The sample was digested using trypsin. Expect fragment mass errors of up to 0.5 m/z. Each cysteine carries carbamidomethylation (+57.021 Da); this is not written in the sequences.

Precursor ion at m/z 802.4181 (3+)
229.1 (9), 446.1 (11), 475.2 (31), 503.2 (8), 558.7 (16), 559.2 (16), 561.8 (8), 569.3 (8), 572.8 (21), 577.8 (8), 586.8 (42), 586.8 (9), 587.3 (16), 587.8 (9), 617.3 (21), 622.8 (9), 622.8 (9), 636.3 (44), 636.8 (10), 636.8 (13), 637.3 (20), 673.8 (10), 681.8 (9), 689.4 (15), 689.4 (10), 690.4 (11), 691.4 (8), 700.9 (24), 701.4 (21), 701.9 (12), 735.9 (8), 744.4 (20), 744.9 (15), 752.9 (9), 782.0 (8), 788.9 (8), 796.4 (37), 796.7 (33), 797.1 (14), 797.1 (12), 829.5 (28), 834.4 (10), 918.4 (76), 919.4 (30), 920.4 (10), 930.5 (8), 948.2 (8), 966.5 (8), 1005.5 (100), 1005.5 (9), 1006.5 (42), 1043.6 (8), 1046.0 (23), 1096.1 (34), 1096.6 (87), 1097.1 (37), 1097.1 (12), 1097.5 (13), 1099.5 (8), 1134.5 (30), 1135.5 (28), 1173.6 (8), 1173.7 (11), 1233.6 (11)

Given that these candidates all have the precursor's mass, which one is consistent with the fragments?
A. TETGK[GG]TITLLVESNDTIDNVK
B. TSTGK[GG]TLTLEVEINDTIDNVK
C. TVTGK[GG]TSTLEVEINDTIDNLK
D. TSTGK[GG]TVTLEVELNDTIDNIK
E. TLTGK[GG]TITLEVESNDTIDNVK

E = TLTGK[GG]TITLEVESNDTIDNVK.

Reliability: 99%
Matched peaks:
- y4, 475.2
- y6, 689.4
- y8, 918.4
- y9, 1005.5
- y9++, 503.2
- y10, 1134.5
- y11, 1233.6
- y11++, 617.3
- y12++, 681.8
- y14++, 788.9
- y18++, 1046.0
- y19++, 1096.6
- b7, 829.5
- b8, 930.5
- b9, 1043.6
- b10++, 586.8
- b11++, 636.3
- b12++, 700.9
- b13++, 744.4
- b17++, 966.5
- b10-H2O++, 577.8
- precursor-H2O+++, 796.4
- y8 iso1, 919.4